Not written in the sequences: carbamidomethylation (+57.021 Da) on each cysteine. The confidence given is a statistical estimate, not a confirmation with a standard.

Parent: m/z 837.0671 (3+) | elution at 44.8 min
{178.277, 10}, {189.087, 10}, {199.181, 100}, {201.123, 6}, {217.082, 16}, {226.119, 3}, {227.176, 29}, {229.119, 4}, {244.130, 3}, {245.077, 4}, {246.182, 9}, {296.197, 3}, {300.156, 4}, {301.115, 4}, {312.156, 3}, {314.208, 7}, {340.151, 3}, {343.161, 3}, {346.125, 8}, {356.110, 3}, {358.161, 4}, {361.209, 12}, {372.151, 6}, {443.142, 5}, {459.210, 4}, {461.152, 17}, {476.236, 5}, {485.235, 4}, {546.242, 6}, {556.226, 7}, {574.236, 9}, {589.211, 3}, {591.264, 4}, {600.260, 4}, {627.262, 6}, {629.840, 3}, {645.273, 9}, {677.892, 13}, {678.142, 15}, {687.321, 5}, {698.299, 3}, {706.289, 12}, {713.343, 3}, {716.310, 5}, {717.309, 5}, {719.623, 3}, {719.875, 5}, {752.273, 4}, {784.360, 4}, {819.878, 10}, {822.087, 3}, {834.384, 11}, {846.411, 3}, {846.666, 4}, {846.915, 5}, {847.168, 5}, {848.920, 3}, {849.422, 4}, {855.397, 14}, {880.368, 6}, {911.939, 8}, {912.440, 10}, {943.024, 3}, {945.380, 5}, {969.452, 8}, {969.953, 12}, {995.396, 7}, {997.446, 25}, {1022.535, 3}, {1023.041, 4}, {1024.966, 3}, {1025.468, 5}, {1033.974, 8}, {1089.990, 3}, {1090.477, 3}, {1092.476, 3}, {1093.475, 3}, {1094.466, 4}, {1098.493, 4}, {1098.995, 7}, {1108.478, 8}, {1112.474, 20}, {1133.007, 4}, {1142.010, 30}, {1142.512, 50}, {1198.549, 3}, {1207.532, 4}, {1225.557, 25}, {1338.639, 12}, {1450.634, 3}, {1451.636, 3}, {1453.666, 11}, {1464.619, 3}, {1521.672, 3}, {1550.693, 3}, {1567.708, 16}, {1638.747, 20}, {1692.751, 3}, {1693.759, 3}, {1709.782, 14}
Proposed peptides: {"LLSM[Oxidation]PGAQGAAAAGSEPPPATTSPEGQ": 0.15, "LLSMP[Oxidation]GAQGAAAAGSEPPPATTSPEGQ": 0.10}
Same sequence; the site is what is uncertain.
Observed mass: 2508.179 Da
What each peak is, assuming the first: 1567.708 y17; 1638.747 y18; 227.176 b2; 314.208 b3; 600.260 y6-H2O; 1550.693 y17-NH3; 296.197 b3-H2O; 199.181 a2; 226.119 internal-PGA

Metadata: The study covers Homo sapiens and Mus musculus. Recorded for this sample: genotype: JMJD5 wild type. The protein sample was treated with trypsin for digestion. Setup: Orbitrap Fusion Lumos, HCD.